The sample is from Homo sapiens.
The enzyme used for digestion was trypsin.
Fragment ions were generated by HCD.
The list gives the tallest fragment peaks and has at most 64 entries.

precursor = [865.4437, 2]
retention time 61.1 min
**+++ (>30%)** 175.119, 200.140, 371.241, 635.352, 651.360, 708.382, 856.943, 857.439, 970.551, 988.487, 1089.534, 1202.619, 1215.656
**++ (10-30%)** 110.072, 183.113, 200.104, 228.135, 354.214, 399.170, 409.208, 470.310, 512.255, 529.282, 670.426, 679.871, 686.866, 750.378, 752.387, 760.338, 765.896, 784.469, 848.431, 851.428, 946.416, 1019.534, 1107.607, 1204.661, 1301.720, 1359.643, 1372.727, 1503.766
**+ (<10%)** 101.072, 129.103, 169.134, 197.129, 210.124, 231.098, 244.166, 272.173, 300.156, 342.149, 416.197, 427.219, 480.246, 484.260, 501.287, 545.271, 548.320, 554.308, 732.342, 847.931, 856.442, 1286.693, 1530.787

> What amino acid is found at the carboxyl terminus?
Arginine, i.e. R.

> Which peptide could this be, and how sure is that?
AQDGGPPHWNSLVPVR, probability 0.99

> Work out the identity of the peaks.
* 101.072 = Q immonium
* 110.072 = H immonium
* 169.134 = internal VP-CO
* 175.119 = y1
* 197.129 = internal VP
* 200.104 = b2
* 354.214 = y3-NH3
* 371.241 = y3
* 470.310 = y4
* 554.308 = y9²⁺
* 651.360 = y11²⁺
* 670.426 = y6
* 679.871 = y12²⁺
* 708.382 = y13²⁺
* 732.342 = a8
* 760.338 = b8
* 765.896 = y14²⁺
* 784.469 = y7
* 856.442 = precursor-H2O²⁺
* 946.416 = b9
* 970.551 = y8
* 1107.607 = y9
* 1204.661 = y10
* 1301.720 = y11
* 1359.643 = b13
* 1530.787 = y14

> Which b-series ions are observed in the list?
b2, b8, b9 and b13.